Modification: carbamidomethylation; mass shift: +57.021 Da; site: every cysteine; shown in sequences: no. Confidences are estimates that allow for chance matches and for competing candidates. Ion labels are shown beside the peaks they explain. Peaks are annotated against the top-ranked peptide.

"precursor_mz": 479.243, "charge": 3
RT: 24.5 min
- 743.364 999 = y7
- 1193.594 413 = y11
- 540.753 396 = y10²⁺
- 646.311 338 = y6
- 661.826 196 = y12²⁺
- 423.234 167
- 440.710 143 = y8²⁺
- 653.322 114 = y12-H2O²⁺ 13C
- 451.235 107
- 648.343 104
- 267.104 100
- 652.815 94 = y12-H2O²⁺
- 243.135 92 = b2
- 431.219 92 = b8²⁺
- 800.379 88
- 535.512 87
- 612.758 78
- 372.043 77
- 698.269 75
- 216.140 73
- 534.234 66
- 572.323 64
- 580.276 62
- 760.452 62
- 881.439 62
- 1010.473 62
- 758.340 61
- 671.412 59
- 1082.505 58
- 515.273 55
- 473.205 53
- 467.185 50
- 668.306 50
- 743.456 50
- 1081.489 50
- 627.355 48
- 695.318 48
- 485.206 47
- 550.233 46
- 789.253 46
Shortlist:
#1 IEIAEHPADEVGR (0.99)
Monoisotopic mass: 1434.7103 Da
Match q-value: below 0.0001
Taxon: Caulobacter vibrioides
Precursor neutral mass: 1434.707 Da

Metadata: Sample origin: Caulobacter vibrioides NA1000. Sample details: strain: NA1000; material: whole cells. Proteins were digested with trypsin. The mass spectrometer used for acquisition was timsTOF Pro.